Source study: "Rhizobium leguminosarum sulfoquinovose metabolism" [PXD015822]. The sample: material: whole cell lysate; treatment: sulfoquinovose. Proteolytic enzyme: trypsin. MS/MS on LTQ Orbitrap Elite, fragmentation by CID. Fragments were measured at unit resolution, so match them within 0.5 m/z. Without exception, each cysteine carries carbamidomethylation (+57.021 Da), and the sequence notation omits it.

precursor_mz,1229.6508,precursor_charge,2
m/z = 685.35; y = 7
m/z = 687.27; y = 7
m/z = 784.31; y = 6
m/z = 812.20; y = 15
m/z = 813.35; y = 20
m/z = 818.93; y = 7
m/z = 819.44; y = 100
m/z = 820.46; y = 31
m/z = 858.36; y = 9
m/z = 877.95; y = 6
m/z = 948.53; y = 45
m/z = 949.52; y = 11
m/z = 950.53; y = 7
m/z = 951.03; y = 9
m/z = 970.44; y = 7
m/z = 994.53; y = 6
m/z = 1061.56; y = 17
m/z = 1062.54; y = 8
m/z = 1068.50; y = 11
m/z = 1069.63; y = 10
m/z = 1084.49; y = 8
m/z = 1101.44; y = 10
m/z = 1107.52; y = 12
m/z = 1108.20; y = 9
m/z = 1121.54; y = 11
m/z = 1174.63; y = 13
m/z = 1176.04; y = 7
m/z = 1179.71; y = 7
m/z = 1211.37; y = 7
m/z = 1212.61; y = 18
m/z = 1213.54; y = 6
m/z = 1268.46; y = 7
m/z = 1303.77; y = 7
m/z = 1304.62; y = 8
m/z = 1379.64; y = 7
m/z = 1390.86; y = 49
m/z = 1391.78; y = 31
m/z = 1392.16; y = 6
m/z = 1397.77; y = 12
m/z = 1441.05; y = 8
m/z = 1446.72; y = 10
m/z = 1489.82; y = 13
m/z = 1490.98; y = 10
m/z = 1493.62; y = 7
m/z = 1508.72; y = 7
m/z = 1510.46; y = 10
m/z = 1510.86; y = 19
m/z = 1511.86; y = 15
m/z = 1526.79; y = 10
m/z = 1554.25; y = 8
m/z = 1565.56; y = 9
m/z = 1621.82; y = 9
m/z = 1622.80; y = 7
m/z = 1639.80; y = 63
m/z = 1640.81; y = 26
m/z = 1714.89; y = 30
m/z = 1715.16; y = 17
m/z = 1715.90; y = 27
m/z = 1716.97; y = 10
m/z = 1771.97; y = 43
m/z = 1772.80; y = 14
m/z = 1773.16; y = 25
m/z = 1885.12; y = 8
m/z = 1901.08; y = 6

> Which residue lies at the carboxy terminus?
R = arginine.

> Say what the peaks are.
m/z 819.44: y7
m/z 948.53: y8
m/z 1061.56: y9
m/z 1174.63: y10
m/z 1303.77: y11
m/z 1390.86: y12
m/z 1489.82: y13
m/z 1714.89: y15
m/z 1771.97: y16
m/z 1885.12: y17
m/z 1107.52: y20(2+)
m/z 687.27: b6
m/z 1068.50: b10
m/z 1397.77: b13
m/z 1510.86: b14
m/z 1639.80: b15
m/z 1379.64: b13-H2O
m/z 1493.62: b14-NH3
m/z 1621.82: b15-H2O
m/z 813.35: a8
m/z 820.46: y7 isotope
m/z 949.52: y8 isotope
m/z 1062.54: y9 isotope
m/z 1391.78: y12 isotope
m/z 1490.98: y13 isotope
m/z 1511.86: b14 isotope
m/z 1640.81: b15 isotope
m/z 1772.80: y16 isotope

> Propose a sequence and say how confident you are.
LMEAELGPQVSELLEPYLSAIR
Reliability: 99%

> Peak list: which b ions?
b6, b10, b13, b14 and b15.

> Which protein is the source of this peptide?
23S rRNA (Adenine(2030)-N(6))-methyltransferase RlmJ (A4A59_006585, A0ACD5F8L8, Rhizobium leguminosarum), residues 67 to 88.

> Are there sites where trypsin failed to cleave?
Zero missed sites.

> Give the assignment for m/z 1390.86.
m/z 1390.86 is y12: the last 12 residues (SELLEPYLSAIR), charge 1+.